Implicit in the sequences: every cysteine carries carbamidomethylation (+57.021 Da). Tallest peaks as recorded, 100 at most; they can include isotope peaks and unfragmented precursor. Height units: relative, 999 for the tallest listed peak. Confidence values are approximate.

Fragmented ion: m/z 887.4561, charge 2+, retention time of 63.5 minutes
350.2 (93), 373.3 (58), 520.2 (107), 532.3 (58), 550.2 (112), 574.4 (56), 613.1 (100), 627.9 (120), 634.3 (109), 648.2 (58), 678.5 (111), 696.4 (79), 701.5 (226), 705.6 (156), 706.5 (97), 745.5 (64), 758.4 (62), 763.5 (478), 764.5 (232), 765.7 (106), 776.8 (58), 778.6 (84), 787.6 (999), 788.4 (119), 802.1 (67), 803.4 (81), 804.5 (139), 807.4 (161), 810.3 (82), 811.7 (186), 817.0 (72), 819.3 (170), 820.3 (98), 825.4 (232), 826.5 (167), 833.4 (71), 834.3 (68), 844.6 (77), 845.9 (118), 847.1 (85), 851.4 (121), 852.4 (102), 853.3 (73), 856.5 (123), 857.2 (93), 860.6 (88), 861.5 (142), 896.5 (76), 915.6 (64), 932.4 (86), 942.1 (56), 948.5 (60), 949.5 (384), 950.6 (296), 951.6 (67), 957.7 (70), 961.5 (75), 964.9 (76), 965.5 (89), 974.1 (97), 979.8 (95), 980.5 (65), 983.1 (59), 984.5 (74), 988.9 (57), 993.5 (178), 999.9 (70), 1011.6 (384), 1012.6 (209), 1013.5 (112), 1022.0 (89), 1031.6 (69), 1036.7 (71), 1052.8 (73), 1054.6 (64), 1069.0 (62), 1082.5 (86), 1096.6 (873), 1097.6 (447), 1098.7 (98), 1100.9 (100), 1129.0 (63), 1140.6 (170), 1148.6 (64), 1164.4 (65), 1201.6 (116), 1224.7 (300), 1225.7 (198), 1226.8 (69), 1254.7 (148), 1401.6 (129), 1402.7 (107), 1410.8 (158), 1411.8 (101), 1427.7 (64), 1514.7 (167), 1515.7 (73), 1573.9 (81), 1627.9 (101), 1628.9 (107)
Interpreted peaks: y3 = 373.3, y5 = 634.3, y6 = 763.5, y8 = 949.5, y9 = 1096.6, y10 = 1224.7, y10++ = 613.1, y12 = 1410.8, y13 = 1573.9, y13++ = 787.6, b5 = 550.2, b6 = 678.5, b7 = 825.4, b8 = 896.5, b9 = 1011.6, b10 = 1140.6, b11 = 1254.7, b11++ = 627.9, b12 = 1401.6, b12++ = 701.5, b13 = 1514.7, b14 = 1627.9, y6-H2O = 745.5, y7-NH3 = 861.5, b5-H2O = 532.3, b7-H2O = 807.4, b9-H2O = 993.5, y6 M+1 = 764.5, y8 M+1 = 950.6, b9 M+1 = 1012.6, y9 M+1 = 1097.6, y10 M+1 = 1225.7, b12 M+1 = 1402.7, y12 M+1 = 1411.8, b13 M+1 = 1515.7, b14 M+1 = 1628.9
Top hit: SIYGEKFADENFILK
How sure: confident
Mods: none; Chemical formula: C83H124N18O25; Calculated mass: 1772.8985 Da; Precursor error: -0.5 ppm; Bonds covered: 12 of 14; Measured neutral mass: 1772.898 Da; Order not fixed by the main ion series: S1-I2, G4-E5

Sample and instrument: The sample was taken from Gallus gallus. The peptides come from proteins digested with trypsin. The instrument was LTQ Orbitrap Velos. The fragment scans are low resolution (about ±0.5 m/z).